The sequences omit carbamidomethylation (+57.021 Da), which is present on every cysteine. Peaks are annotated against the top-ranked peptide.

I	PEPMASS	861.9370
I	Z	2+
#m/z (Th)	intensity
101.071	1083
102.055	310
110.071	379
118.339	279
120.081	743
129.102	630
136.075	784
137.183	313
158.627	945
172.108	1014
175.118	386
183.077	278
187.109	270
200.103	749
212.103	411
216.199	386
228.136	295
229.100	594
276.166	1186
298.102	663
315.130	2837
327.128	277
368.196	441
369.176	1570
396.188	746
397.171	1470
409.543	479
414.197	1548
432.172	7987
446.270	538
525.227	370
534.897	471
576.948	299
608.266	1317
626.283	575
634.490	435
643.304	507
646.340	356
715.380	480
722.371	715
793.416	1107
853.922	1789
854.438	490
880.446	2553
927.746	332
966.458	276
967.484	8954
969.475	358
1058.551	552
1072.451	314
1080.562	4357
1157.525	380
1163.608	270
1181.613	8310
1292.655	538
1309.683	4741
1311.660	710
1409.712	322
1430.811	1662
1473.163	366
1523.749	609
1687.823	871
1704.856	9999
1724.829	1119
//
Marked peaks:
967.48,y9
1181.61,y11
1309.68,y12
1080.56,y10
315.13,b3
880.45,y8
414.20,b4
397.17,b4-17
276.17,y2
793.42,y7
101.07,a1
172.11,a2
200.10,b2
396.19,b4-18
120.08,imm(F)
722.37,y6
298.10,b3-17
1523.75,y14
626.28,b6-17
1292.66,y12-17
446.27,y4
643.30,b6
175.12,y1
525.23,b5-17
646.34,y12-18^2
102.06,imm(E)
228.14,internal VQ
183.08,b2-17
1163.61,y11-18
Peptide candidates: {"QADVQTLSSAFEAVTR": "firm"}
Modifications: none; Molecular formula: C73H119N21O27; Monoisotopic mass: 1721.8584 Da; Precursor mass error: +0.6 ppm; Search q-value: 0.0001; Protein: Membrane-associated phosphatidylinositol transfer protein 1 (PITPNM1, O00562); Protein's organism: Homo sapiens; Order not fixed by the main ion series: Q1-A2, F11-E12, A13-V14

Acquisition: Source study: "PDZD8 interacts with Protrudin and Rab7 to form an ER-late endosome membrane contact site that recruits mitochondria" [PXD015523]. The sample under study is from Homo sapiens. The study identifies interaction partners of the ER protein PDZD8 and of Protrudin (ZFYVE27) to characterise an ER–late endosome membrane contact site. Endogenous proteins were immunoprecipitated from crosslinked HCT116 cells with anti-PDZD8 or anti-Protrudin antibodies, or without antibody as control, in three biological replicates each, and analysed by label-free mass spectrometry. Recorded for this sample: strain: HCT116; material: cells; treatment: DSP crosslinking; extract: immunoprecipitation, on-bead tryptic digest. The protease used was trypsin. The mass spectrometer used for acquisition was Q Exactive Plus. Processing: isotope clusters collapsed and converted to charge 1; other peaks left as measured.